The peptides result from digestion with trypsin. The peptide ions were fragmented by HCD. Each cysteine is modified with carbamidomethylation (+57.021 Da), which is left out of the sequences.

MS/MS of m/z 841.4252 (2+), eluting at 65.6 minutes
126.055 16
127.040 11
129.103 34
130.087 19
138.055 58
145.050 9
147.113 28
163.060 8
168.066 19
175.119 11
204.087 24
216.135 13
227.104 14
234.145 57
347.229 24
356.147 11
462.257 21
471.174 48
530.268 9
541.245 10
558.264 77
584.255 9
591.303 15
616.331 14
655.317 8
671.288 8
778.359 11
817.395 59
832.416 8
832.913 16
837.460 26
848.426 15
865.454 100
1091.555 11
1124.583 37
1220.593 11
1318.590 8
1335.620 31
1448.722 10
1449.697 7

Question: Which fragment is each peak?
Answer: {"y1 +K": 147.11, "y2 +S": 234.15, "y3 +L": 347.23, "y4 +D": 462.26, "y5 +E": 591.30, "y7 +PE": 817.40, "y10 +PPL": 1124.58, "b5": 558.26, "b6 +P": 655.32, "b8 +PL": 865.45, "b10 +PE": 1091.56, "b11 +E": 1220.59, "b12 +D": 1335.62, "y1-H2O": 129.10, "y1-NH3": 130.09, "y2-H2O": 216.14, "b8-NH3": 848.43, "b12-NH3": 1318.59, "a5": 530.27, "a8": 837.46, "precursor-H2O^2": 832.42, "precursor-NH3^2": 832.91, "EP internal": 227.10, "PEE internal": 356.15, "PEED internal": 471.17, "PEEDL internal": 584.26, "PEEDLS internal": 671.29}

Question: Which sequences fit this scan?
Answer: QSRGEPPLPEEDLSK [very high]

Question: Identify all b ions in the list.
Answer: b5, b6, b8, b10, b11 and b12.